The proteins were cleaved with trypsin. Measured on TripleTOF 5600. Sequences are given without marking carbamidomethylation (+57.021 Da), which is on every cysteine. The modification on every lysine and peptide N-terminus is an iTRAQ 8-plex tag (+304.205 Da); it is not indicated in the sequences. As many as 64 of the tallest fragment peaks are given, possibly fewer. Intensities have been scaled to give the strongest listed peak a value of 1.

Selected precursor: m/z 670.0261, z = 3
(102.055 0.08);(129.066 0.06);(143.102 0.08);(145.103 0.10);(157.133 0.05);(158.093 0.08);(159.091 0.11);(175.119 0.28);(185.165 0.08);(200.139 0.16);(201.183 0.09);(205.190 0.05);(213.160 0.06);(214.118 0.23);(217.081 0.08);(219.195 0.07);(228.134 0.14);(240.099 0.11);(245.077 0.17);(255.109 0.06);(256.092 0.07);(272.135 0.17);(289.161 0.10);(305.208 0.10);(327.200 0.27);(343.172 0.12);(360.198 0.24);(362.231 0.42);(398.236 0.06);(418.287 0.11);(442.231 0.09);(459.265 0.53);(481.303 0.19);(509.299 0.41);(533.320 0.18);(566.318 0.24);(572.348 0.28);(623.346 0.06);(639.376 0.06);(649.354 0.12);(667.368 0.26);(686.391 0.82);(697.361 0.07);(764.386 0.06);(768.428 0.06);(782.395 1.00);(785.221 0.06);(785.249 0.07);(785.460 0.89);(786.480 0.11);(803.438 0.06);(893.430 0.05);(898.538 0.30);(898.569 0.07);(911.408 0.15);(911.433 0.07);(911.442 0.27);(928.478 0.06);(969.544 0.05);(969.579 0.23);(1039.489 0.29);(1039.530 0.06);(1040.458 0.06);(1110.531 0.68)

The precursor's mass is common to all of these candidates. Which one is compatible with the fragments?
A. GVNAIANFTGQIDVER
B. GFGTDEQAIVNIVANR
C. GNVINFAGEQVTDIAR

B

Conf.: 99%
Annotation: 175.119 y1; 289.161 y2; 360.198 y3; 459.265 y4; 572.348 y5; 686.391 y6; 785.460 y7; 898.538 y8; 969.579 y9; 362.231 b1; 509.299 b2; 566.318 b3; 667.368 b4; 782.395 b5; 911.442 b6; 1039.489 b7; 1110.531 b8; 158.093 y1-NH3; 272.135 y2-NH3; 343.172 y3-NH3; 768.428 y7-NH3; 649.354 b4-H2O; 764.386 b5-H2O; 893.430 b6-H2O; 481.303 a2; 639.376 a4; 185.165 internal-IV-CO; 200.139 internal-NI-CO; 213.160 internal-IV; 214.118 internal-VN; 217.081 internal-TD; 228.134 internal-NI; 245.077 internal-DE; 327.200 internal-IVN; 398.236 internal-AIVN; 442.231 internal-EQAI; 102.055 imm. E; 305.208 intact tag